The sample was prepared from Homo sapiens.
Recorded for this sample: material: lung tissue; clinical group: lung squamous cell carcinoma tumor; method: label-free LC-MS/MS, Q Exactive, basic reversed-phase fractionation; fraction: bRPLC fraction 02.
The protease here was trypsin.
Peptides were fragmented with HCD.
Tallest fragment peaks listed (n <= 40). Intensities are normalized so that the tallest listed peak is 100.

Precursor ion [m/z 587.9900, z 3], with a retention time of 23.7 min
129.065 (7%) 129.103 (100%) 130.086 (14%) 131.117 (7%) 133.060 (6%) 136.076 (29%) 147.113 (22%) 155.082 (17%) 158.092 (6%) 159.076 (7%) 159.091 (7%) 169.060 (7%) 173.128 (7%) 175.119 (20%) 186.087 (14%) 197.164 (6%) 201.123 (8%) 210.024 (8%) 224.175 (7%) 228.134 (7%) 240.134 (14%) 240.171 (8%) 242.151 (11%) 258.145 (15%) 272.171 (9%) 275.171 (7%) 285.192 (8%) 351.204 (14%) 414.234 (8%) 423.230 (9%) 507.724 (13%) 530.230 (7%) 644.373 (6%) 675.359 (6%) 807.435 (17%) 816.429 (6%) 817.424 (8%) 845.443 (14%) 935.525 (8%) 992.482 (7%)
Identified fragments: 147.113: y1 | 275.171: y2 | 644.373: y5 | 807.435: y6 | 935.525: y7 | 675.359: y11^2 | 285.192: b2 | 129.103: y1-H2O | 130.086: y1-NH3 | 258.145: y2-NH3 | 136.076: Y immonium
ID: [Carbamyl]-KLQGEVEKYQQLQK [99%]
Chemical formula: C77H128N22O25
Monoisotopic mass: 1760.9421 Da
Cleavages seen: 7 of 13
Protein: Prefoldin subunit 6 (PFDN6, O15212)
Position in protein: 8-21